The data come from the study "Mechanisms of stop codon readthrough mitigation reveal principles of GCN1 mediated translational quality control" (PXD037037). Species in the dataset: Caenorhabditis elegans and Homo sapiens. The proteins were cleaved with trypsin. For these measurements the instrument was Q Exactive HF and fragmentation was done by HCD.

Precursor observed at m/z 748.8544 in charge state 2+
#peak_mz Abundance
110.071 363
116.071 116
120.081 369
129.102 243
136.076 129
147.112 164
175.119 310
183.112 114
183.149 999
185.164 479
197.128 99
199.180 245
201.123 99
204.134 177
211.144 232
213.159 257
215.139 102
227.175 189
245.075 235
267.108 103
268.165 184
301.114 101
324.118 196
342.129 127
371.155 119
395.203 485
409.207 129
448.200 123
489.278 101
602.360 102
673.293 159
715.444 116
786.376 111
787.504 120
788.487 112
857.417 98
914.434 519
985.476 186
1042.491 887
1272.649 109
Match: EDPIGAGALYDYGR
Chance of being right: 0.99
Modifications: none | Formula: C66H97N17O23 | Calculated mass: 1495.6943 Da | Mass error: -0.1 ppm | Matched intensity: 40% | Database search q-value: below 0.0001 | Protein: NADH-ubiquinone oxidoreductase chain 6 (MT-ND6, P03923) | Protein's organism: Homo sapiens | Observed mass: 1495.694 Da
Ion assignments: y10 at 1042.491, y8 at 914.434, y3 at 395.203, y1 at 175.119, b2 at 245.075, b3-H2O at 324.118, y9 at 985.476, int(PIG) at 268.165, y5 at 673.293, Imm-Y at 136.076, b3 at 342.129, y6 at 786.376, y7 at 857.417